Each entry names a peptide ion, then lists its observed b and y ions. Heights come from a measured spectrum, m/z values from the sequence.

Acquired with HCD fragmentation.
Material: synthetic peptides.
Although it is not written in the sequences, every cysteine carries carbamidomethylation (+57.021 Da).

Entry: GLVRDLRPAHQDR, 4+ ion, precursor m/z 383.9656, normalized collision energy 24
171.113 | 1% b2
175.119 | 1% y1
209.606 | 1% y3^2+
278.135 | 1% y4^2+
290.146 | 2% y2
331.518 | 100% y8^3+
362.180 | 1% y6^2+
369.860 | 1% y9^3+
372.553 | 3% b10^3+
405.751 | 1% b7^2+
415.239 | 1% b11^3+
418.204 | 7% y3
421.894 | 1% y10^3+
426.282 | 1% b4
440.231 | 1% y7^2+
453.581 | 1% b12^3+
454.916 | 4% y11^3+
489.796 | 3% b9^2+
496.773 | 1% y8^2+
541.309 | 32% b5
554.286 | 1% y9^2+
555.263 | 1% y4
558.325 | 3% b10^2+

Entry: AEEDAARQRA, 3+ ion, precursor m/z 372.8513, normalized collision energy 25
201.087 | 11% b2
336.699 | 16% y6^2+
394.212 | 12% y7^2+
458.733 | 100% y8^2+
514.249 | 15% b9^2+
523.255 | 50% y9^2+

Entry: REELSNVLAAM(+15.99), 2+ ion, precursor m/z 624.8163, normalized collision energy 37
166.053 | 100% y1
237.090 | 61% y2
286.151 | 1% b2
308.127 | 13% y3
365.180 | 2% b6^2+
414.714 | 6% b7^2+
415.194 | 7% b3
421.212 | 3% y4
471.256 | 1% b8^2+
528.278 | 6% b4
615.310 | 4% b5
729.353 | 73% b6
828.421 | 74% b7
941.505 | 40% b8
1012.542 | 35% b9
1083.579 | 12% b10

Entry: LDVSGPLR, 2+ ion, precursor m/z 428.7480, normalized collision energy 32
175.119 | 14% y1
221.642 | 1% y4^2+
229.118 | 42% b2
288.203 | 1% y2
314.692 | 1% y6^2+
328.187 | 2% b3
385.256 | 8% y3
415.219 | 1% b4
442.277 | 38% y4
529.309 | 100% y5
628.378 | 75% y6
682.377 | 1% b7
743.405 | 56% y7

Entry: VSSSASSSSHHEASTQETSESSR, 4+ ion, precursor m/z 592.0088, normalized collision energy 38
175.119 | 19% y1
187.108 | 31% b2
262.151 | 10% y2
349.183 | 59% y3
398.178 | 1% y7^2+
432.209 | 1% b5
478.226 | 41% y4
527.731 | 1% b11^2+
529.233 | 4% y14^3+
565.258 | 100% y5
567.243 | 5% b17^3+
592.252 | 5% b12^2+
627.771 | 8% b13^2+
666.305 | 73% y6
671.287 | 4% b14^2+
721.811 | 1% b15^2+
724.816 | 1% y13^2+
793.346 | 3% y14^2+
795.348 | 43% y7
850.361 | 3% b17^2+
923.406 | 6% y8
967.410 | 5% y18^2+
1024.454 | 2% y9
1046.444 | 2% y20^2+
1111.486 | 4% y10
1182.523 | 4% y11
1183.497 | 5% b12
1311.566 | 4% y12
1448.625 | 1% y13